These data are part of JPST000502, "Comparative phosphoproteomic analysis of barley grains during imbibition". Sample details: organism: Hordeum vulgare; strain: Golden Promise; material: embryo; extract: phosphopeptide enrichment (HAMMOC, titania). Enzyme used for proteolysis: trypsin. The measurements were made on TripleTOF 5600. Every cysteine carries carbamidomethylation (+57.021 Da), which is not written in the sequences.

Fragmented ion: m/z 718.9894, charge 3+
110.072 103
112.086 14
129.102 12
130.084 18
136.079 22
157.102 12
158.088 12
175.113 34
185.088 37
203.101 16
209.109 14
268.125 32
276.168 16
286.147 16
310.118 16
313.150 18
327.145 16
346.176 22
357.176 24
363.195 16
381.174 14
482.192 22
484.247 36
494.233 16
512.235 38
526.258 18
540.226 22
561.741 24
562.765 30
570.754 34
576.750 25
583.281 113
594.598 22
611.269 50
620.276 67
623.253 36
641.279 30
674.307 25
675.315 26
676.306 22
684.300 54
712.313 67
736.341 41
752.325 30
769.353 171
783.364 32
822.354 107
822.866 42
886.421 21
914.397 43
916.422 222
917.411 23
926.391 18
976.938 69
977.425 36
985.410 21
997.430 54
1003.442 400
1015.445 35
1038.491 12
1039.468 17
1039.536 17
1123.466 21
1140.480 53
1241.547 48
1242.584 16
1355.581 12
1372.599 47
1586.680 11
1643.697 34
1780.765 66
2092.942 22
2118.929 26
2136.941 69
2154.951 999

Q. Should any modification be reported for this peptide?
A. The answer is no.

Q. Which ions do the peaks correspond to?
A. 2154.951: parent, 1003.442: y9, 916.422: y8, 769.353: y7, 583.281: y5, 822.354: y15 2+, 110.072: imm H, 976.938: y18 2+, 620.276: b12 2+, 712.313: y6, 1780.765: y16, 684.300: b7, 997.430: b10-H2O, 1140.480: y10, 611.269: b12-H2O 2+, 1241.547: y11, 1372.599: y12, 914.397: b9, 736.341: y13 2+, 512.235: b5, 185.088: b2-H2O, 484.247: a5, 1015.445: b10, 570.754: y10 2+, 1643.697: y15, 783.364: b8, 752.325: y7-NH3, 576.750: b11 2+, 357.176: b4-H2O, 561.741: y10-H2O 2+, 917.411: y17-H2O 2+, 346.176: y3-NH3, 1123.466: y10-NH3, 526.258: y4, 926.391: y17 2+, 494.233: b5-H2O, 203.101: b2, 276.168: y2, 363.195: y3, 112.086: imm R-NH3, 1355.581: y12-NH3, 1586.680: y14

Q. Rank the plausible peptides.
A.
  TTTAHGDVMTHSFGEGYSTR (prob. 0.99)